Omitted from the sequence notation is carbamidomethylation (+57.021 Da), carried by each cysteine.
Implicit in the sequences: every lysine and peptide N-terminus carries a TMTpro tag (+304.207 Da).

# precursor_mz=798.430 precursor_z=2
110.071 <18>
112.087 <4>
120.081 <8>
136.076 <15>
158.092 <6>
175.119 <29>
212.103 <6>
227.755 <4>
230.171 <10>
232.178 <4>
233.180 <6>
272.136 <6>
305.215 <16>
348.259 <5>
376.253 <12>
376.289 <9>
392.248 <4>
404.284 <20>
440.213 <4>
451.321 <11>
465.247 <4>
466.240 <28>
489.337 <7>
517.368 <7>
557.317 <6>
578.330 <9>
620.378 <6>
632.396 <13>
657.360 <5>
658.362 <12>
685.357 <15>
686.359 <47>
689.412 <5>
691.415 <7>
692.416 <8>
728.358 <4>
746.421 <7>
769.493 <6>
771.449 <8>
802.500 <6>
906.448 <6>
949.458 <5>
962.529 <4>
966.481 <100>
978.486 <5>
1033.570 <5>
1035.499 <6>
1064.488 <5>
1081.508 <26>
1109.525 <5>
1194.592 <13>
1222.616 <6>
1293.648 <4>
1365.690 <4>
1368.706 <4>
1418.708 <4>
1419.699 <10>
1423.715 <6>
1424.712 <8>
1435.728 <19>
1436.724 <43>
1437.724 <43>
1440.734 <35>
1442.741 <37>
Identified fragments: 175.119 y1, 466.240 y4, 376.253 b1, 489.337 b2, 620.378 b3, 691.415 b4, 158.092 y1-NH3, 348.259 a1, 112.087 R-NH3 immonium, 120.081 F immonium, 305.215 intact tag
Match: ALMAPNLDSFGR [0.90]
Modifications: only the fixed ones | Calculated mass: 1594.8462 Da | Intensity explained: 16% | Protein: PAX3- and PAX7-binding protein 1 (PAXBP1, Q9Y5B6) | Protein positions: 505-516 | Organism: Homo sapiens | Measured neutral mass: 1594.845 Da | Order not shown by the fragments: P5-D8, S9-G11

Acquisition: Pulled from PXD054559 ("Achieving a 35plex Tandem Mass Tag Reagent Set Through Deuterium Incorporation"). The sample analysed here came from Homo sapiens. Sample conditions: material: cells. Peptides were produced with trypsin as the protease. Ion dissociation was performed by HCD.